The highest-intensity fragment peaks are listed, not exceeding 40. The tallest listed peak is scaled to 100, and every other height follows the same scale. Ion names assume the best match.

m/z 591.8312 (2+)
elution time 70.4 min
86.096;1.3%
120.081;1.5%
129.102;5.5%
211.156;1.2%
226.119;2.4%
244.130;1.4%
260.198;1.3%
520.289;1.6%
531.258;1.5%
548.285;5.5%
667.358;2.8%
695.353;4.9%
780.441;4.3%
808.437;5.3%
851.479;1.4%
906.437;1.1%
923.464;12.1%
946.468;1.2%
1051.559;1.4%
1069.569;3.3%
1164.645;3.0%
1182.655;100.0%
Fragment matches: y2 at 260.20, b4 at 548.29, b5 at 695.35, b6 at 808.44, b7 at 923.46, b8 at 1051.56, b4-NH3 at 531.26, b7-NH3 at 906.44, a4 at 520.29, a5 at 667.36, a6 at 780.44, p at 1182.66, L/I immonium at 86.10, F immonium at 120.08
Best hit: RVYEFLDKL
ID confidence: confident, 99%
Also possible: none found
PTMs: none
Calculated monoisotopic mass: 1181.6445 Da
Matched intensity: 88%
Cleavages seen: 5 of 8
Protein's organism: Homo sapiens
Measured neutral mass: 1181.648 Da

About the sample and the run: Derived from Homo sapiens. Sample details: run type: fraction series; strain: SK-N-MC expressing HLA-A*02:01; material: cells; health: Ewing sarcoma; treatment: untreated; extract: HLA class I peptides (bb7.2 immunoprecipitation); fraction: 8. The peptides under study were measured in the absence of a protease digestion step. The data come from Orbitrap Fusion.